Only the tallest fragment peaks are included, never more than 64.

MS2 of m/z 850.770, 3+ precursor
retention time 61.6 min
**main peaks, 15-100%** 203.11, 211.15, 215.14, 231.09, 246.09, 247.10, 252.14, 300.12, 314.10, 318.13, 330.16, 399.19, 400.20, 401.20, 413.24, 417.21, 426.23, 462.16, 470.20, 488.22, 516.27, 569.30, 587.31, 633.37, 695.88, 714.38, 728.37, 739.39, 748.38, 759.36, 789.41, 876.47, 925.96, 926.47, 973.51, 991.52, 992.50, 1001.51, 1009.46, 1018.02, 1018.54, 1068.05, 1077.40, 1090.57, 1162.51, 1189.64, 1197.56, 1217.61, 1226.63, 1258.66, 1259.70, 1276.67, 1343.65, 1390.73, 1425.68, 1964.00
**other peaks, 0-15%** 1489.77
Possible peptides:
* VSTEVAITNMDLSVVDKDQSIGTK, strong
Modified residues: none
Formula: C107H184N28O41S
Theoretical neutral mass: 2549.2894 Da
Intensity explained: 52%
Order not shown by the fragments: V1-E4, T8-L12, D18-K24
Fragment annotation:
- 1276.67: y12
- 925.96: y17++
- 748.38: y7
- 991.52: y9
- 1018.02: y19++
- 1189.64: y11
- 876.47: y8
- 569.30: b6-H2O
- 1964.00: y18
- 401.20: int TEVA
- 300.12: int STE-H2O
- 318.13: int STE
- 1090.57: y10
- 417.21: b4
- 413.24: int EVAI
- 516.27: b5
- 399.19: b4-H2O
- 587.31: b6
- 973.51: y9-H2O
- 246.09: int NM
- 1217.61: y23-NH3++
- 1258.66: y12-H2O
- 1343.65: b13-H2O

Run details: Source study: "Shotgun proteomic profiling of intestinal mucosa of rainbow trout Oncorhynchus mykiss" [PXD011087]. In terms of species, the sample is from Oncorhynchus mykiss. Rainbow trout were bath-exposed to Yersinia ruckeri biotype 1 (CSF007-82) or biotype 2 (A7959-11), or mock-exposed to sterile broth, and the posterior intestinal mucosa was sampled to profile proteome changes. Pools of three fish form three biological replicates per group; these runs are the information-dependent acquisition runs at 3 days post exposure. Conditions of this sample: material: posterior intestinal mucosa; treatment: Yersinia ruckeri biotype 1 (CSF007-82) bath exposure; time: 3 days post exposure; extract: FASP tryptic digest. For digestion, trypsin was used. Spectra were acquired on TripleTOF 5600.